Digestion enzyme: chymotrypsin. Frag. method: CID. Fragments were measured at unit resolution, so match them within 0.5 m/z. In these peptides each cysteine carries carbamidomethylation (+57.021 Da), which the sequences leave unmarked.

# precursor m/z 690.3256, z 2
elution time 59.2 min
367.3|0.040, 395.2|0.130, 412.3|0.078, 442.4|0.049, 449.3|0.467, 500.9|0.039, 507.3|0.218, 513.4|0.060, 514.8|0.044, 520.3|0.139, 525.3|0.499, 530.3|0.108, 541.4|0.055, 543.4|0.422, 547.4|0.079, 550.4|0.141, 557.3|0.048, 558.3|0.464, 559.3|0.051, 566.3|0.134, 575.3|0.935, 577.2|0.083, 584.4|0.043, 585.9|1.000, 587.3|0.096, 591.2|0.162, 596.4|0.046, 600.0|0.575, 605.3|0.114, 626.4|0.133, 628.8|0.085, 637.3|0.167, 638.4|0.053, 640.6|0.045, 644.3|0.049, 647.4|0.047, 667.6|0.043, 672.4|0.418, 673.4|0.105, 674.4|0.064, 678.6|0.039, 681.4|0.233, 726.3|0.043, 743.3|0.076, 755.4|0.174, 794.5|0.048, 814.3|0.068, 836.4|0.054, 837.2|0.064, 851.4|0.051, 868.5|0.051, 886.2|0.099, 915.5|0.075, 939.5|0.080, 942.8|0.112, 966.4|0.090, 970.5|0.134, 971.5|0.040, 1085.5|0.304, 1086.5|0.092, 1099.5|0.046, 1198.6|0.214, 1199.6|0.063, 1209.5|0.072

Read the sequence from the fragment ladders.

Precursor m/z 690.3256, charge 2+, neutral mass 1378.637 Da.

y series, reading in from the C-terminus, initial value water plus a proton (19.018):
y ion 566.3: +547.3 = unidentified residues
y ion 637.3: +71.0 = A
y ion 851.4: +214.1 = a gap, perhaps D + V, or L/I + T
y ion 966.4: +115.0 = D
y ion 1209.5: +243.1 = a gap, perhaps D + K/Q, or E + N, or G + W, or R + S
Going from the last y ion to the whole peptide (MH+): 170.1 = a gap, perhaps A + V, or G + L/I

b series, N-terminal residue first, counted from a proton (1.007):
b ion 644.3: +643.3 = unidentified residues
b ion 743.3: +99.0 = V
b ion 814.3: +71.0 = A
b ion 970.5: +156.2 = R
b ion 1085.5: +115.0 = D
b ion 1198.6: +113.1 = L/I
From the final b ion to the full peptide (MH+, water subtracted): 163.0 = Y

b 644.3 plus y 851.4 differs from the neutral mass plus two protons by 115.0 = D

Reading, N- to C-terminus: <gap 170.1><gap 243.1>DDVARDLY (unresolved stretches are given as masses). L stands for leucine or isoleucine, which have the same mass.

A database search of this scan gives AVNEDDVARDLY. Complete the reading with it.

AV weighs 170.106, for the gap of 170.1.
NE weighs 243.086, for the gap of 243.1.
Whole peptide: calculated 1378.636 Da, measured 1378.637.

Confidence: high, 99%
Identified fragments: 543.4 b10++, 566.3 y4+, 600.0 b11++, 605.3 y10++, 637.3 y5+, 638.4 y5+ isotope, 644.3 b6+, 681.4 p-H2O++, 726.3 b7-NH3+, 743.3 b7+, 814.3 b8+, 851.4 y7+, 966.4 y8+, 970.5 b9+, 971.5 b9+ isotope, 1085.5 b10+, 1086.5 b10+ isotope, 1198.6 b11+, 1199.6 b11+ isotope, 1209.5 y10+